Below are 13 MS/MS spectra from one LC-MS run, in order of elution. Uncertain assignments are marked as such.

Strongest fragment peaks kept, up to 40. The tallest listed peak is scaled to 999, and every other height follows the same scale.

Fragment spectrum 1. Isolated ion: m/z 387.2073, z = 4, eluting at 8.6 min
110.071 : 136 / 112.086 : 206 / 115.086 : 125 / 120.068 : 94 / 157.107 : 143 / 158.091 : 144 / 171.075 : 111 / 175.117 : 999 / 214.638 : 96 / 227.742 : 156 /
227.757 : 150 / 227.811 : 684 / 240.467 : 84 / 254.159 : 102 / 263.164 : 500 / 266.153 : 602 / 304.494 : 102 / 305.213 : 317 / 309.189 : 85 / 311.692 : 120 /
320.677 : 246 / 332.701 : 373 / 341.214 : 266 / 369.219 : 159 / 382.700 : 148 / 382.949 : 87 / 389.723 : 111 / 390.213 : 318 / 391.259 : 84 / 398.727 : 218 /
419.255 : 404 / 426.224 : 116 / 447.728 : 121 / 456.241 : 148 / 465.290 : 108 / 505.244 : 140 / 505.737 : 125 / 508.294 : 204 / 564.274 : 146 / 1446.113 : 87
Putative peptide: (tmtpro)-NTDDDRPPRR (0.95)
Interpreted peaks:
110.071 : 136 (n/a) / 112.086 : 206 (Imm-R-17) / 115.086 : 125 (n/a) / 120.068 : 94 (n/a) / 157.107 : 143 (y1-18) / 158.091 : 144 (y1-17) / 171.075 : 111 (n/a) / 175.117 : 999 (y1) / 214.638 : 96 (y3^2) / 227.742 : 156 (n/a) /
227.757 : 150 (n/a) / 227.811 : 684 (y5^3) / 240.467 : 84 (n/a) / 254.159 : 102 (internal RP) / 263.164 : 500 (y4^2) / 266.153 : 602 (y6^3) / 304.494 : 102 (y7^3) / 305.213 : 317 (intact tag) / 309.189 : 85 (n/a) / 311.692 : 120 (n/a) /
320.677 : 246 (n/a) / 332.701 : 373 (y5-17^2) / 341.214 : 266 (y5^2) / 369.219 : 159 (n/a) / 382.700 : 148 (parent-18^4) / 382.949 : 87 (parent-17^4) / 389.723 : 111 (y6-18^2) / 390.213 : 318 (y6-17^2) / 391.259 : 84 (a1) / 398.727 : 218 (y6^2) /
419.255 : 404 (b1) / 426.224 : 116 (n/a) / 447.728 : 121 (y7-17^2) / 456.241 : 148 (y7^2) / 465.290 : 108 (n/a) / 505.244 : 140 (y8-17^2) / 505.737 : 125 (n/a) / 508.294 : 204 (y4-17) / 564.274 : 146 (y9^2) / 1446.113 : 87 (n/a)

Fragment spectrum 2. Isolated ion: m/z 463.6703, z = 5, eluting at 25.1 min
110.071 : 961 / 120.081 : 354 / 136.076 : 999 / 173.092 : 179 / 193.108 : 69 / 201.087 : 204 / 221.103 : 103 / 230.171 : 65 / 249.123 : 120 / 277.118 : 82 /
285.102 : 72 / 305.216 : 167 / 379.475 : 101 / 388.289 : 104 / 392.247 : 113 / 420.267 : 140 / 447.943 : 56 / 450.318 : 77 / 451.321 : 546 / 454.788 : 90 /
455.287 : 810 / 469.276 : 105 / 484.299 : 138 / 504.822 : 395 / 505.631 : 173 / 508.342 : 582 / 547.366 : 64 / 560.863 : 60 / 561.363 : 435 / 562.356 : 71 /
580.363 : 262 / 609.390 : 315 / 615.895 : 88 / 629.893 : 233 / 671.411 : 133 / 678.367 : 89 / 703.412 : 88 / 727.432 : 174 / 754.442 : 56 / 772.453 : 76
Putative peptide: (tmtpro)-K(tmtpro)GDVLHM(ox)HYTGK(tmtpro) (0.99)
Interpreted peaks:
110.071 : 961 (Imm-H) / 120.081 : 354 (n/a) / 136.076 : 999 (Imm-Y) / 173.092 : 179 (n/a) / 193.108 : 69 (n/a) / 201.087 : 204 (n/a) / 221.103 : 103 (n/a) / 230.171 : 65 (n/a) / 249.123 : 120 (n/a) / 277.118 : 82 (n/a) /
285.102 : 72 (internal HM(ox)) / 305.216 : 167 (intact tag) / 379.475 : 101 (n/a) / 388.289 : 104 (n/a) / 392.247 : 113 (n/a) / 420.267 : 140 (b6^3) / 447.943 : 56 (n/a) / 450.318 : 77 (n/a) / 451.321 : 546 (y1) / 454.788 : 90 (n/a) /
455.287 : 810 (b3^2) / 469.276 : 105 (b7^3) / 484.299 : 138 (n/a) / 504.822 : 395 (b4^2) / 505.631 : 173 (n/a) / 508.342 : 582 (y2) / 547.366 : 64 (n/a) / 560.863 : 60 (n/a) / 561.363 : 435 (b5^2) / 562.356 : 71 (n/a) /
580.363 : 262 (n/a) / 609.390 : 315 (y3) / 615.895 : 88 (n/a) / 629.893 : 233 (b6^2) / 671.411 : 133 (n/a) / 678.367 : 89 (n/a) / 703.412 : 88 (b7^2) / 727.432 : 174 (n/a) / 754.442 : 56 (y4-18) / 772.453 : 76 (y4)

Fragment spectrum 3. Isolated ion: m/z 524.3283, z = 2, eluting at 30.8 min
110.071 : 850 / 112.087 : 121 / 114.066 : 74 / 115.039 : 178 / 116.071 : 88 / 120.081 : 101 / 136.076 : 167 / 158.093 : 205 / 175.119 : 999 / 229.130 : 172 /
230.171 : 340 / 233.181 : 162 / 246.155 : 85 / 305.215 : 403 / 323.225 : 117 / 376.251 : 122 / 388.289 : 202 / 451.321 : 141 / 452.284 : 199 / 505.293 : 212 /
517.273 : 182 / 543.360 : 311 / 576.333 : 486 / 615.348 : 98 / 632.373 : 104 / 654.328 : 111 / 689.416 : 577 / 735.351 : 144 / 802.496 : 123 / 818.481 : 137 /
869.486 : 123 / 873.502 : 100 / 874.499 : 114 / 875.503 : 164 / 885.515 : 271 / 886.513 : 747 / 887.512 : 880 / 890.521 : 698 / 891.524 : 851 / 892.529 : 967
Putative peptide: (tmtpro)-AEALLAR (0.85)
Interpreted peaks:
110.071 : 850 (n/a) / 112.087 : 121 (Imm-R-17) / 114.066 : 74 (n/a) / 115.039 : 178 (n/a) / 116.071 : 88 (n/a) / 120.081 : 101 (n/a) / 136.076 : 167 (n/a) / 158.093 : 205 (y1-17) / 175.119 : 999 (y1) / 229.130 : 172 (y2-17) /
230.171 : 340 (n/a) / 233.181 : 162 (n/a) / 246.155 : 85 (y2) / 305.215 : 403 (intact tag) / 323.225 : 117 (n/a) / 376.251 : 122 (b1) / 388.289 : 202 (n/a) / 451.321 : 141 (n/a) / 452.284 : 199 (n/a) / 505.293 : 212 (b2) /
517.273 : 182 (n/a) / 543.360 : 311 (y5) / 576.333 : 486 (b3) / 615.348 : 98 (n/a) / 632.373 : 104 (n/a) / 654.328 : 111 (n/a) / 689.416 : 577 (b4) / 735.351 : 144 (n/a) / 802.496 : 123 (b5) / 818.481 : 137 (n/a) /
869.486 : 123 (n/a) / 873.502 : 100 (n/a) / 874.499 : 114 (n/a) / 875.503 : 164 (n/a) / 885.515 : 271 (n/a) / 886.513 : 747 (n/a) / 887.512 : 880 (n/a) / 890.521 : 698 (n/a) / 891.524 : 851 (n/a) / 892.529 : 967 (n/a)

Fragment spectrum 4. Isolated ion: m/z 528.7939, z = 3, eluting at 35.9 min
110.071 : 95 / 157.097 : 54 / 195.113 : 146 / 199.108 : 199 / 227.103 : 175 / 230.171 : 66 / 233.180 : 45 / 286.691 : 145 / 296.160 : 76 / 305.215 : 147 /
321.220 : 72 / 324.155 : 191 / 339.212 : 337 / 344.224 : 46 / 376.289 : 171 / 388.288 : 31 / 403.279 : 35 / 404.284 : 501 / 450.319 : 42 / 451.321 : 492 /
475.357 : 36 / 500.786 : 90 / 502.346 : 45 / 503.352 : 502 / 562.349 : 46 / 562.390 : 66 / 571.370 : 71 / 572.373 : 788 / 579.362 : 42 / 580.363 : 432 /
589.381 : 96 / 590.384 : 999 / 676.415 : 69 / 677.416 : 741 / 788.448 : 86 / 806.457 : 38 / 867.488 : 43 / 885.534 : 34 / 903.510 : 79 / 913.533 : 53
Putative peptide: not identified

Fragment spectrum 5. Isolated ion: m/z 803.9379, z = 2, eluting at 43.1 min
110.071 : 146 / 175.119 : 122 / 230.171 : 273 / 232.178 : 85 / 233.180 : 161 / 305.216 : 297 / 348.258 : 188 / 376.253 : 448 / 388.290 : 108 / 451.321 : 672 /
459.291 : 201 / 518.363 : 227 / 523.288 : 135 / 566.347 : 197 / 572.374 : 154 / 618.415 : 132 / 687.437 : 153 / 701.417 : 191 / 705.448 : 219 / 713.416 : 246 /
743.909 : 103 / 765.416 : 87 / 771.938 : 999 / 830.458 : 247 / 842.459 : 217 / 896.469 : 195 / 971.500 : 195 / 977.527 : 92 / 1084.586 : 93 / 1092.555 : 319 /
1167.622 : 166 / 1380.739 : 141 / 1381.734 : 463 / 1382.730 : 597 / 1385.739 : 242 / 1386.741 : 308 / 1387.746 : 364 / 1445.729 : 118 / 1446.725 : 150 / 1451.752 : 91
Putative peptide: (tmtpro)-AM(ox)IEEFDK(tmtpro) (0.99)
Interpreted peaks:
110.071 : 146 (n/a) / 175.119 : 122 (n/a) / 230.171 : 273 (n/a) / 232.178 : 85 (n/a) / 233.180 : 161 (n/a) / 305.216 : 297 (intact tag) / 348.258 : 188 (a1) / 376.253 : 448 (b1) / 388.290 : 108 (n/a) / 451.321 : 672 (y1) /
459.291 : 201 (b2-64) / 518.363 : 227 (n/a) / 523.288 : 135 (b2) / 566.347 : 197 (y2) / 572.374 : 154 (b3-64) / 618.415 : 132 (n/a) / 687.437 : 153 (n/a) / 701.417 : 191 (b4-64) / 705.448 : 219 (n/a) / 713.416 : 246 (y3) /
743.909 : 103 (n/a) / 765.416 : 87 (b4) / 771.938 : 999 (parent-64^2) / 830.458 : 247 (b5-64) / 842.459 : 217 (y4) / 896.469 : 195 (n/a) / 971.500 : 195 (y5) / 977.527 : 92 (b6-64) / 1084.586 : 93 (y6) / 1092.555 : 319 (b7-64) /
1167.622 : 166 (y7-64) / 1380.739 : 141 (n/a) / 1381.734 : 463 (n/a) / 1382.730 : 597 (n/a) / 1385.739 : 242 (n/a) / 1386.741 : 308 (n/a) / 1387.746 : 364 (n/a) / 1445.729 : 118 (n/a) / 1446.725 : 150 (n/a) / 1451.752 : 91 (n/a)

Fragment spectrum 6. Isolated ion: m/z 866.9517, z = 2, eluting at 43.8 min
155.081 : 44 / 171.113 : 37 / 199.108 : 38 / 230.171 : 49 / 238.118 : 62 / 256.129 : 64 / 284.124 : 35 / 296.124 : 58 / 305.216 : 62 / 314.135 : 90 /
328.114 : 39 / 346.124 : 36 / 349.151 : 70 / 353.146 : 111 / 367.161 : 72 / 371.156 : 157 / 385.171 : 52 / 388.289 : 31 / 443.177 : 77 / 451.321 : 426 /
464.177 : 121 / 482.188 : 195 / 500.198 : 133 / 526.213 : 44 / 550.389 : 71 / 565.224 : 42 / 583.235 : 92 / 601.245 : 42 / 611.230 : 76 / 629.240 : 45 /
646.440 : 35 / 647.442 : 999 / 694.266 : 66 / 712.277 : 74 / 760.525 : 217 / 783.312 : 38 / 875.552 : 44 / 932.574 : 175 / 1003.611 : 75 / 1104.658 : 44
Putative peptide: (ac)-SGPTDETAGDLPVK(tmtpro) (0.99)
Interpreted peaks:
155.081 : 44 (internal GP) / 171.113 : 37 (internal PT-28) / 199.108 : 38 (internal PT) / 230.171 : 49 (n/a) / 238.118 : 62 (n/a) / 256.129 : 64 (a3) / 284.124 : 35 (b3) / 296.124 : 58 (internal PTD-18) / 305.216 : 62 (intact tag) / 314.135 : 90 (internal PTD) /
328.114 : 39 (internal TDE-18) / 346.124 : 36 (internal TDE) / 349.151 : 70 (n/a) / 353.146 : 111 (n/a) / 367.161 : 72 (b4-18) / 371.156 : 157 (internal GPTD) / 385.171 : 52 (b4) / 388.289 : 31 (n/a) / 443.177 : 77 (internal PTDE) / 451.321 : 426 (y1) /
464.177 : 121 (n/a) / 482.188 : 195 (b5-18) / 500.198 : 133 (b5) / 526.213 : 44 (n/a) / 550.389 : 71 (y2) / 565.224 : 42 (n/a) / 583.235 : 92 (n/a) / 601.245 : 42 (a6) / 611.230 : 76 (b6-18) / 629.240 : 45 (b6) /
646.440 : 35 (n/a) / 647.442 : 999 (y3) / 694.266 : 66 (n/a) / 712.277 : 74 (b7-18) / 760.525 : 217 (y4) / 783.312 : 38 (b8-18) / 875.552 : 44 (y5) / 932.574 : 175 (y6) / 1003.611 : 75 (y7) / 1104.658 : 44 (y8)

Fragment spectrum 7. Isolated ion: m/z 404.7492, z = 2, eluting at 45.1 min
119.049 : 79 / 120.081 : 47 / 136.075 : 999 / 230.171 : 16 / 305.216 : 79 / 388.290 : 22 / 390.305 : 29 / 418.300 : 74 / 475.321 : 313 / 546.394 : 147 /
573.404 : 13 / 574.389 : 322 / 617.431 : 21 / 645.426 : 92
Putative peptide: no reliable match

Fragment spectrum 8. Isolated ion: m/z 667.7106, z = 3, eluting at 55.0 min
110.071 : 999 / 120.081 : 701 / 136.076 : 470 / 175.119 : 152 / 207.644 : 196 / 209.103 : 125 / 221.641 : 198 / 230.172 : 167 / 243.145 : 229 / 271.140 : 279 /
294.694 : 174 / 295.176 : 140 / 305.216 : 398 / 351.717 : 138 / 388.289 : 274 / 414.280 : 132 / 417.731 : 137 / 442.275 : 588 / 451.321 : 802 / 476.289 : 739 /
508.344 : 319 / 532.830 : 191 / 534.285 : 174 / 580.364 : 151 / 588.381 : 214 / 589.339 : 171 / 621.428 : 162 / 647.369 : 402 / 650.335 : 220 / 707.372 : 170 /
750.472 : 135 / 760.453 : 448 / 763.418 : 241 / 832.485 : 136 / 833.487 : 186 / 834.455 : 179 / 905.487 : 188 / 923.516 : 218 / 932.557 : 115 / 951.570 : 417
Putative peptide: (tmtpro)-DNILYLQEQEK(tmtpro) (0.90)
Interpreted peaks:
110.071 : 999 (n/a) / 120.081 : 701 (n/a) / 136.076 : 470 (Imm-Y) / 175.119 : 152 (n/a) / 207.644 : 196 (n/a) / 209.103 : 125 (n/a) / 221.641 : 198 (n/a) / 230.172 : 167 (n/a) / 243.145 : 229 (n/a) / 271.140 : 279 (n/a) /
294.694 : 174 (n/a) / 295.176 : 140 (n/a) / 305.216 : 398 (intact tag) / 351.717 : 138 (n/a) / 388.289 : 274 (n/a) / 414.280 : 132 (n/a) / 417.731 : 137 (n/a) / 442.275 : 588 (n/a) / 451.321 : 802 (y1) / 476.289 : 739 (n/a) /
508.344 : 319 (n/a) / 532.830 : 191 (n/a) / 534.285 : 174 (b2) / 580.364 : 151 (y2) / 588.381 : 214 (n/a) / 589.339 : 171 (n/a) / 621.428 : 162 (n/a) / 647.369 : 402 (b3) / 650.335 : 220 (n/a) / 707.372 : 170 (n/a) /
750.472 : 135 (n/a) / 760.453 : 448 (b4) / 763.418 : 241 (n/a) / 832.485 : 136 (n/a) / 833.487 : 186 (n/a) / 834.455 : 179 (n/a) / 905.487 : 188 (n/a) / 923.516 : 218 (b5) / 932.557 : 115 (n/a) / 951.570 : 417 (n/a)

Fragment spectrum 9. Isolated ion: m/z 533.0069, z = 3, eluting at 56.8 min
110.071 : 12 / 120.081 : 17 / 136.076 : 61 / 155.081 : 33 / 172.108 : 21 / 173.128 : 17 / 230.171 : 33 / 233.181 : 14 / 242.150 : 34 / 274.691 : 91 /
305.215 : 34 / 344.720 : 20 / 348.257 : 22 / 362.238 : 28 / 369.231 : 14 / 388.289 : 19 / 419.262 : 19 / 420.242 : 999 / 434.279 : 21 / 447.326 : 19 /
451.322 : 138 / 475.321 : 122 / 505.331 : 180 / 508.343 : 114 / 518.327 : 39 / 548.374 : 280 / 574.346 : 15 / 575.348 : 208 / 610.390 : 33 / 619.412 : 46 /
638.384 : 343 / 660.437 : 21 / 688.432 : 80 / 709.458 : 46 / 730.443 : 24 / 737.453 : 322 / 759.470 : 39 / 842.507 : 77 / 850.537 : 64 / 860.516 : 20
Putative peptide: (tmtpro)-GIYVIQAPK(tmtpro) (0.99)
Interpreted peaks:
110.071 : 12 (n/a) / 120.081 : 17 (n/a) / 136.076 : 61 (Imm-Y) / 155.081 : 33 (n/a) / 172.108 : 21 (n/a) / 173.128 : 17 (n/a) / 230.171 : 33 (n/a) / 233.181 : 14 (n/a) / 242.150 : 34 (internal IQ) / 274.691 : 91 (y2^2) /
305.215 : 34 (intact tag) / 344.720 : 20 (n/a) / 348.257 : 22 (n/a) / 362.238 : 28 (b1) / 369.231 : 14 (n/a) / 388.289 : 19 (n/a) / 419.262 : 19 (n/a) / 420.242 : 999 (n/a) / 434.279 : 21 (n/a) / 447.326 : 19 (a2) /
451.322 : 138 (y1) / 475.321 : 122 (b2) / 505.331 : 180 (n/a) / 508.343 : 114 (n/a) / 518.327 : 39 (n/a) / 548.374 : 280 (y2) / 574.346 : 15 (n/a) / 575.348 : 208 (n/a) / 610.390 : 33 (a3) / 619.412 : 46 (y3) /
638.384 : 343 (b3) / 660.437 : 21 (n/a) / 688.432 : 80 (n/a) / 709.458 : 46 (a4) / 730.443 : 24 (y4-17) / 737.453 : 322 (b4) / 759.470 : 39 (n/a) / 842.507 : 77 (n/a) / 850.537 : 64 (b5) / 860.516 : 20 (n/a)

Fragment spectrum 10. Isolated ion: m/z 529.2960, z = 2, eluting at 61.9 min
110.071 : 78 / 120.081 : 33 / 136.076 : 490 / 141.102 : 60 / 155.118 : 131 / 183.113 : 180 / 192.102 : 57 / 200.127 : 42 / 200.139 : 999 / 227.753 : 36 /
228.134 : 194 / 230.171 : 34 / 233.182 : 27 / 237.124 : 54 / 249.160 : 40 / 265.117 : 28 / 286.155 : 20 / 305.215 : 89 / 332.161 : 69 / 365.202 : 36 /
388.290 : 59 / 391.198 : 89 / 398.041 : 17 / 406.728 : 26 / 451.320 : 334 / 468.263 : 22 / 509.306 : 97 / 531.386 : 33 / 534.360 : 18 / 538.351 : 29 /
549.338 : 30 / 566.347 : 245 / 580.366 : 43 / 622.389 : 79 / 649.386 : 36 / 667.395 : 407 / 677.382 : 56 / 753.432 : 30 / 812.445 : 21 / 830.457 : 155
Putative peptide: unassigned

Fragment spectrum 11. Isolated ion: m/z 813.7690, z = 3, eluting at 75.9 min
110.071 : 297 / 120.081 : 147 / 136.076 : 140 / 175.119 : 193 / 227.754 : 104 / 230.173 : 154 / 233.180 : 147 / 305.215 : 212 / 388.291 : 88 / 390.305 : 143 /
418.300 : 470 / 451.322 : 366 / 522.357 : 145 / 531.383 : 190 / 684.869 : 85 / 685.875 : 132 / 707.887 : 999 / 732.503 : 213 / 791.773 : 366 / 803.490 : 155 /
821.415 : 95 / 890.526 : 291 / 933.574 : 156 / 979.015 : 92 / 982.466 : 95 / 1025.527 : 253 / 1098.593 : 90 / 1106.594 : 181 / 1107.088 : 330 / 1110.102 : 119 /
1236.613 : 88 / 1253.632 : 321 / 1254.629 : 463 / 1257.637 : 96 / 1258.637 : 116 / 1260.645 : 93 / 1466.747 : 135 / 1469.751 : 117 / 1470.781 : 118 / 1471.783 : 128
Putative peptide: no peptide assigned

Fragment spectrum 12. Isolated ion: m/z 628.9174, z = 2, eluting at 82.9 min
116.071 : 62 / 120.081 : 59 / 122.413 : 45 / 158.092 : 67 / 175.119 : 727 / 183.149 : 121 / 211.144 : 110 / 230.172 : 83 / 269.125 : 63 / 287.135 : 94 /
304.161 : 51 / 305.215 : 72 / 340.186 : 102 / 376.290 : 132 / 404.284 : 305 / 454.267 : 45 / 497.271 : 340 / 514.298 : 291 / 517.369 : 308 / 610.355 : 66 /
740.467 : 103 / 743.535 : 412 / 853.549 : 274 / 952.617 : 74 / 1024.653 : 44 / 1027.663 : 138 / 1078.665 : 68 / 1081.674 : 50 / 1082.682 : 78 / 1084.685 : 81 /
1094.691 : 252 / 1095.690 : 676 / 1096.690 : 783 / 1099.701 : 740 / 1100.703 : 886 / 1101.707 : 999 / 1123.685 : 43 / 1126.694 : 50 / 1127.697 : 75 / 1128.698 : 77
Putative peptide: (tmtpro)-VLLLPLER (0.98)
Interpreted peaks:
116.071 : 62 (n/a) / 120.081 : 59 (n/a) / 122.413 : 45 (n/a) / 158.092 : 67 (y1-17) / 175.119 : 727 (y1) / 183.149 : 121 (n/a) / 211.144 : 110 (n/a) / 230.172 : 83 (n/a) / 269.125 : 63 (n/a) / 287.135 : 94 (y2-17) /
304.161 : 51 (y2) / 305.215 : 72 (intact tag) / 340.186 : 102 (internal PLE) / 376.290 : 132 (a1) / 404.284 : 305 (b1) / 454.267 : 45 (n/a) / 497.271 : 340 (y4-17) / 514.298 : 291 (y4) / 517.369 : 308 (b2) / 610.355 : 66 (y5-17) /
740.467 : 103 (y6) / 743.535 : 412 (b4) / 853.549 : 274 (y7) / 952.617 : 74 (n/a) / 1024.653 : 44 (n/a) / 1027.663 : 138 (n/a) / 1078.665 : 68 (n/a) / 1081.674 : 50 (n/a) / 1082.682 : 78 (n/a) / 1084.685 : 81 (n/a) /
1094.691 : 252 (n/a) / 1095.690 : 676 (n/a) / 1096.690 : 783 (n/a) / 1099.701 : 740 (n/a) / 1100.703 : 886 (n/a) / 1101.707 : 999 (n/a) / 1123.685 : 43 (n/a) / 1126.694 : 50 (n/a) / 1127.697 : 75 (n/a) / 1128.698 : 77 (n/a)

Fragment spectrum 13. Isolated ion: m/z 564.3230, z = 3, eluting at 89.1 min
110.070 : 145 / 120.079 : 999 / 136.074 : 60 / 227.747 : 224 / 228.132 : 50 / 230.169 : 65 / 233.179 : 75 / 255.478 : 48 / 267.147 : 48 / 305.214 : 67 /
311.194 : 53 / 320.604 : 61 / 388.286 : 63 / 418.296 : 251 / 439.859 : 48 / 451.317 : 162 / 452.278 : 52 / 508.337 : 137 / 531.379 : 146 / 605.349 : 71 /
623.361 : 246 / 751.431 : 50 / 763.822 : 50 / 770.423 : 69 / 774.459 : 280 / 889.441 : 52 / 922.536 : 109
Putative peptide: unidentified

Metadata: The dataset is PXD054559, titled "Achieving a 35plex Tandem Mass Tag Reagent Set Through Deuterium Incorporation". Source species: Homo sapiens. The digesting enzyme was trypsin. Fragmentation mode: HCD.